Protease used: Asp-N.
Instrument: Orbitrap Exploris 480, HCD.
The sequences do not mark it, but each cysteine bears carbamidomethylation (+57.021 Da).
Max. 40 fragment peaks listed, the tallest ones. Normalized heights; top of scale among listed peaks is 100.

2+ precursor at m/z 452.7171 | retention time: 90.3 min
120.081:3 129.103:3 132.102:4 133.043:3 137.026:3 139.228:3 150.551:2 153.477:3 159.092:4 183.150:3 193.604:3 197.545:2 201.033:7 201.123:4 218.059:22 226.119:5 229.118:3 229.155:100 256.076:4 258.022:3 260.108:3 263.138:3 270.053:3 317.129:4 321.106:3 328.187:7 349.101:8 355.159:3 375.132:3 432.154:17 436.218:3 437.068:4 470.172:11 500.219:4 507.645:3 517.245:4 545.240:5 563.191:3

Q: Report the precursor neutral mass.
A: It is 903.420 Da, since (m/z − 1.00728) × 2 gives that value.

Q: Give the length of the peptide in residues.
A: A total of 8 residues.

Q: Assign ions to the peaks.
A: 132.10 = y1 | 229.16 = y2 | 218.06 = b2 | 317.13 = b3 | 432.15 = b4 | 545.24 = b5 | 517.25 = a5 | 201.12 = int(DI-28) | 229.12 = int(DI) | 260.11 = int(CV) | 328.19 = int(VDI) | 375.13 = int(CVD) | 133.04 = Imm-C(cam)

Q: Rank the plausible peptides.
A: GCVDIMPL (almost certain)

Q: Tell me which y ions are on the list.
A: y1 and y2.

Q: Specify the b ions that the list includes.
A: b2, b3, b4 and b5.

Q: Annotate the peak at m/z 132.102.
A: m/z 132.102 is assigned as y1, that is, the last residue (L), charge 1+.